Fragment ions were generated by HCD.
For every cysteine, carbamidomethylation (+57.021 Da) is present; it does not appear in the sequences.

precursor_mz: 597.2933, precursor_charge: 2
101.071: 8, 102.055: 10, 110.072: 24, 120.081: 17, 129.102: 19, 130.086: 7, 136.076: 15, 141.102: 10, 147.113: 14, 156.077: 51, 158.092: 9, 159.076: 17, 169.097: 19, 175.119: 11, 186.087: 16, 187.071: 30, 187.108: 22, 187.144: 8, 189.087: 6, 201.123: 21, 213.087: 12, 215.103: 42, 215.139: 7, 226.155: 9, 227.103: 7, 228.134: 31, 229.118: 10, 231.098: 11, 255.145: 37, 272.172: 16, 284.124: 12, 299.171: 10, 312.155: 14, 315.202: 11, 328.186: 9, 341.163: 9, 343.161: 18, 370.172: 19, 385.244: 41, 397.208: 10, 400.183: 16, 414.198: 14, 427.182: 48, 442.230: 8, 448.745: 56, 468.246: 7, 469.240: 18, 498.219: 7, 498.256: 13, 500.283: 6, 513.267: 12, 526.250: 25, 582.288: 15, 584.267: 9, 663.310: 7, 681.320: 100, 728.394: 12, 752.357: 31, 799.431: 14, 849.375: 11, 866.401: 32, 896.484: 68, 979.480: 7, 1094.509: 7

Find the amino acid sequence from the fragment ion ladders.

The precursor at m/z 597.2933 with charge 2+ has a neutral mass of 1192.572 Da.

y ladder (C-terminus first), start = water + proton (19.018):
y1 156.077: +137.059 = H
y2 255.145: +99.068 = V
y3 370.172: +115.027 = D
y4 469.240: +99.068 = V
y5 584.267: +115.027 = D
y6 681.320: +97.053 = P
y7 752.357: +71.037 = A
y8 866.401: +114.044 = N
y9 979.480: +113.079 = L/I
y10 1094.509: +115.029 = D
From: last y ion; to: whole peptide (MH+); difference: 99.07 = V

b series read N-terminus first; origin at a proton (1.007):
b2 215.103: +214.096 = possibly D + V (order not shown)
b3 328.186: +113.083 = L/I
b4 442.230: +114.044 = N
b5 513.267: +71.037 = A

Peptide match VDINAPDVDVH; calc. mass 1192.572 Da. These steps cannot tell L from I.

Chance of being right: 99%
Ions assigned: {"681.320": "y(6)", "156.077": "y(1)", "427.182": "internal-PDVD", "215.103": "b(2)", "255.145": "y(2)", "866.401": "y(8)", "752.357": "y(7)", "526.250": "internal-PDVDV", "110.072": "immonium H", "187.108": "a(2)", "370.172": "y(3)", "343.161": "internal-DIN", "469.240": "y(4)", "312.155": "internal-PDV", "414.198": "internal-DINA", "513.267": "b(5)", "284.124": "internal-APD", "849.375": "y(8)-NH3", "299.171": "internal-INA", "341.163": "y(6)++", "584.267": "y(5)", "328.186": "b(3)", "442.230": "b(4)", "979.480": "y(9)", "1094.509": "y(10)", "663.310": "y(6)-H2O"}